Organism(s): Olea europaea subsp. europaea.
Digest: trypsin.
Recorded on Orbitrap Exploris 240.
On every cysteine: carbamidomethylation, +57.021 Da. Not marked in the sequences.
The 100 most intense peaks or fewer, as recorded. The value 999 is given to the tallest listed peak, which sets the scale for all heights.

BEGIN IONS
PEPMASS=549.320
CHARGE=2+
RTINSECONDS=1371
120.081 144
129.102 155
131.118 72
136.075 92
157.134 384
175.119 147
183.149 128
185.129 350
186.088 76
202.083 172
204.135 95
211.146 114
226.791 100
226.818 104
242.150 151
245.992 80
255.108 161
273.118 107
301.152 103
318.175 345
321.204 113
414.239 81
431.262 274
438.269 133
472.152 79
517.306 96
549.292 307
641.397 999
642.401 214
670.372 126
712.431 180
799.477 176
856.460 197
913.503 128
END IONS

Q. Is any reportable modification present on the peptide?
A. No reportable modification.

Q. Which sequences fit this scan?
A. LANSAPIINGK
Confidence: secure

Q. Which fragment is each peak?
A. y1-H2O 129.102, a2 157.134, int PI-CO 183.149, b2 185.129, int AN 186.088, int NS 202.083, y2 204.135, int PI 211.146, int ANS-H2O 255.108, int ANS 273.118, y3-NH3 301.152, y3 318.175, y6^2 321.204, y4-NH3 414.239, y4 431.262, int PIIN 438.269, y6 641.397, y6 13C 642.401, y7 712.431, y8 799.477, y9 913.503

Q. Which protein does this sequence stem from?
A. L-ascorbate oxidase homolog (OLEA9_A048283, A0A8S0UG91), residues 352 to 362.

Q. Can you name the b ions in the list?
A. b2.

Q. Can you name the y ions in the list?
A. y2, y3, y4, y6, y7, y8 and y9.

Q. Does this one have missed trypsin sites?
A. The peptide contains none.